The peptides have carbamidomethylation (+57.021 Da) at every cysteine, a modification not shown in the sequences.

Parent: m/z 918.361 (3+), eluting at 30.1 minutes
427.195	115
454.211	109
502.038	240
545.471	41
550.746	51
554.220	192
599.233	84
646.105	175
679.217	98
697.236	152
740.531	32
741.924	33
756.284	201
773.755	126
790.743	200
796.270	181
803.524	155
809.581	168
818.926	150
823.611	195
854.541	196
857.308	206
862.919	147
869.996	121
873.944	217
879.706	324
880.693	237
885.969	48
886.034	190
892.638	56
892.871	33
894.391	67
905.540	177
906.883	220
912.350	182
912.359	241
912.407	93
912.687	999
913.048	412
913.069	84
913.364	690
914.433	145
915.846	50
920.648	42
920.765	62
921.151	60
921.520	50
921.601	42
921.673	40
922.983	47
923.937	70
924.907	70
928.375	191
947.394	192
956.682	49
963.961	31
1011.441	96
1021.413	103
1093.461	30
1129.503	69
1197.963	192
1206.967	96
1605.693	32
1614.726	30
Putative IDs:
1) ENVEY[Phospho]IEREES[Phospho]DGEYDEFGRK | 0.55
2) none of these | 0.45
Precursor neutral mass: 2752.061 Da
Fragment matches:
  914.433 y7
  550.746 y9²⁺
  756.284 y12²⁺
  697.236 b5-H2O
  912.359 precursor-H2O³⁺
  912.687 precursor-NH3³⁺

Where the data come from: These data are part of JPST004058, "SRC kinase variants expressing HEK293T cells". The biological source of the sample is Homo sapiens. The sample: strain: HEK293T; material: cell lysate; extract: TiO2 phosphopeptide enrichment. The sample was digested using trypsin.